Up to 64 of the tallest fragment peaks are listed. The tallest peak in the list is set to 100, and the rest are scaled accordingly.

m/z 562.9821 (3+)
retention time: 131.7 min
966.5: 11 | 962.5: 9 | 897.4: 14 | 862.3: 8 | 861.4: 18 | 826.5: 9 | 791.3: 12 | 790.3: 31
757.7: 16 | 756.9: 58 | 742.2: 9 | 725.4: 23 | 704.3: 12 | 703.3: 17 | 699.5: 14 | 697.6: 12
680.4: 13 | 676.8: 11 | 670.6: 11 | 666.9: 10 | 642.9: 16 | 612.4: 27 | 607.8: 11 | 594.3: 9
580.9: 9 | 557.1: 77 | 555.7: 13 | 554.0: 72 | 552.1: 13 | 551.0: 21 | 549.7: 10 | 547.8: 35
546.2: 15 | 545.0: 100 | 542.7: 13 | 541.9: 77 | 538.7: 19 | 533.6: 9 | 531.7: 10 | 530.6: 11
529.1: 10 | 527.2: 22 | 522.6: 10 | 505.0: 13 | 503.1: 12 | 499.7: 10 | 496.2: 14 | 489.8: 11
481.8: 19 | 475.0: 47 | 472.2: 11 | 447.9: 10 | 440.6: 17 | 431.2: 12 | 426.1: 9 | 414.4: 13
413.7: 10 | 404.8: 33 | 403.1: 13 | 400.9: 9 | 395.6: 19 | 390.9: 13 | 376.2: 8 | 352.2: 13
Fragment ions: 557.1 is precursor-H2O+++; 756.9 is b_12++; 404.8 is b_6-H2O++; 790.3 is y_6; 612.4 is b_4; 725.4 is b_5; 481.8 is y_8++; 395.6 is y_6++; 861.4 is y_7; 703.3 is y_5; 642.9 is b_10++; 699.5 is b_11++; 897.4 is b_7; 403.1 is y_3; 791.3 is y_6 iso1; 431.2 is y_7++; 413.7 is b_6++; 826.5 is b_6; 862.3 is y_7 iso1
Rank 1: [TMT6plex]-LAPTLTASHYLDR
P(correct): 0.99
PTMs: a TMT 6/10/11-plex tag on the N-terminus | Molecular formula: C73[13C]4H124N19[15N]O22 | Calculated mass: 1685.9304 Da | Backbone bonds with an ion: 8 of 12 | Precursor neutral mass: 1685.924 Da

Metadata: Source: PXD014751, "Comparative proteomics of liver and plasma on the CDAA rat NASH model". The sample analysed here came from Rattus norvegicus. Sample details: strain: Han Wistar (RjHan:WI); time: 12 weeks on diet; diet: CDAA and CSAA animals mixed in one TMT plex. The protein sample was treated with trypsin for digestion. Instrument = Orbitrap Fusion Lumos; fragmentation = CID. The fragment scans are low resolution (about ±0.5 m/z).